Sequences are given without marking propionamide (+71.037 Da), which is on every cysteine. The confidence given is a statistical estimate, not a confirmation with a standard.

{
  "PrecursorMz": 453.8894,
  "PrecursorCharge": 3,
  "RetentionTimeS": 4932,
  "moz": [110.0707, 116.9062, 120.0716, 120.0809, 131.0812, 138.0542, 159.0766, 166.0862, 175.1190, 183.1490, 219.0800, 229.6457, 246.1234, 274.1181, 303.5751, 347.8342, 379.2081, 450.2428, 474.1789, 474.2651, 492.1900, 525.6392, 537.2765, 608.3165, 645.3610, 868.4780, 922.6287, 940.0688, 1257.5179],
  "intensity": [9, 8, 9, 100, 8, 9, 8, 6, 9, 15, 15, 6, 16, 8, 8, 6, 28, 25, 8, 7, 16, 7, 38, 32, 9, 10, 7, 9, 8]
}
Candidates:
#1 SWAM(ox)LFASAGFR 0.99
Elemental formula: C63H90N16O16S
Precursor mass error: +1.6 ppm
Backbone bonds with an ion: 7 of 11
Organism: Bos taurus
Measured neutral mass: 1358.646 Da
Peak identities:
120.0809 imm F
131.0812 int. AS-CO
159.0766 int. AS
175.1190 y1
219.0800 int. AM(ox)
246.1234 a2
274.1181 b2
379.2081 y3
450.2428 y4
474.1789 b4-H2O
492.1900 b4
537.2765 y5
608.3165 y6

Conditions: organism=Bos taurus. Sample conditions: strain: German Holstein; material: kidney cortex and medulla; medium: total mixed ration, 15% crude protein. The digestion used trypsin. Analysis was carried out on Q Exactive HF.